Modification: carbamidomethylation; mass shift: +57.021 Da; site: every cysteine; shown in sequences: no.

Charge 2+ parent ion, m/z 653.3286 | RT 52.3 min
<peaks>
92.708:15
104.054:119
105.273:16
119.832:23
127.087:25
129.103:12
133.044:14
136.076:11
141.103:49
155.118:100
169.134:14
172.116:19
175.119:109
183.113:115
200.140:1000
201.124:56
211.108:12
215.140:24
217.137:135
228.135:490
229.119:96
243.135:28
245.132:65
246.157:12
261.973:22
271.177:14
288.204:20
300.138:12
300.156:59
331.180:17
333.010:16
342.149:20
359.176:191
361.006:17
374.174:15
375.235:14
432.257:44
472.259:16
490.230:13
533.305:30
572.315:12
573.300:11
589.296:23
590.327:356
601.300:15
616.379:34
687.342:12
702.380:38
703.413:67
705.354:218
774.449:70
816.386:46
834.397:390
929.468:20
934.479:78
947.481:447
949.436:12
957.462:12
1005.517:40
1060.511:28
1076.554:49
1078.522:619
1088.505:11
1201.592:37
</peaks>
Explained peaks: [(104.05, "imm M"), (175.12, "y_1"), (183.11, "internal SI-H2O"), (200.14, "a_2"), (201.12, "internal SI"), (211.11, "b_2-NH3"), (215.14, "internal LE-CO"), (217.14, "internal IM-CO"), (228.14, "b_2"), (243.14, "internal LE"), (245.13, "internal IM"), (271.18, "y_2-NH3"), (288.20, "y_2"), (331.18, "a_3"), (342.15, "b_3-NH3"), (359.18, "b_3"), (374.17, "internal MLE"), (375.24, "y_3"), (432.26, "y_4"), (472.26, "b_4"), (533.31, "y_5"), (572.32, "y_6-H2O"), (573.30, "y_6-NH3"), (590.33, "y_6"), (601.30, "b_5"), (687.34, "y_7-H2O"), (705.35, "y_7"), (816.39, "y_8-H2O"), (834.40, "y_8"), (929.47, "y_9-H2O"), (947.48, "y_9"), (1060.51, "y_10-H2O"), (1078.52, "y_10")]
Interpretation: NIMLEDGTGSIR, firm
Modifications: none | Formula: C53H92N16O20S | Precursor error: +2.4 ppm | Stretches of unproven order: N1-I2

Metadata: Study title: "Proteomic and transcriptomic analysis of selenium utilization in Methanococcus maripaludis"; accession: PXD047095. The analysed material came from Methanococcus maripaludis. Sample details: strain: JJ (DSM 2067); genome: CP026606; material: cells; medium: McSe medium. Protease: trypsin. The mass spectrometer used was Q Exactive, with HCD as the fragmentation method.